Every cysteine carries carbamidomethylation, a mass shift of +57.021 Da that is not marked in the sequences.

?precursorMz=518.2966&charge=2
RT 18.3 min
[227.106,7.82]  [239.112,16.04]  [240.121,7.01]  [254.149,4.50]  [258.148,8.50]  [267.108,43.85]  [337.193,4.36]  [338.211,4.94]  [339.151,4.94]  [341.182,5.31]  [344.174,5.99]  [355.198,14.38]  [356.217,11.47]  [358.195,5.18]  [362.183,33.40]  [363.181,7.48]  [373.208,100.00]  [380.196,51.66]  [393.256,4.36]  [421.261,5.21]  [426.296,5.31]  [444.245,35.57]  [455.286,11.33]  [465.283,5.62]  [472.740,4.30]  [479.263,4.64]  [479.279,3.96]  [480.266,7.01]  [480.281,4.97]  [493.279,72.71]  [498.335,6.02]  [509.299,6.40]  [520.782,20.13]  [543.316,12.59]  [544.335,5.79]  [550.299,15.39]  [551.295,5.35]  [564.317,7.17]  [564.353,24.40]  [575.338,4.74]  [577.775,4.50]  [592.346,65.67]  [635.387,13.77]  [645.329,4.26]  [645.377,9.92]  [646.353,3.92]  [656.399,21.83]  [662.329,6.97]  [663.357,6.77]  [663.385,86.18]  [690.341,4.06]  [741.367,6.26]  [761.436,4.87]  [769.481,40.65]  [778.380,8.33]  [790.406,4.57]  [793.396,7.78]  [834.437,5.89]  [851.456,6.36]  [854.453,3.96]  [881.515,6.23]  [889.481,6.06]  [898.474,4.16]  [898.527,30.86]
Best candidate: none found
Observed mass: 1034.579 Da

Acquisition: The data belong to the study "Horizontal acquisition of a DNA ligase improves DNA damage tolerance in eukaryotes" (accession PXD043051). Source species: Adineta vaga. The sample: material: whole animal soluble protein extract. Proteins were cut into peptides with trypsin. Spectra were acquired on timsTOF Pro.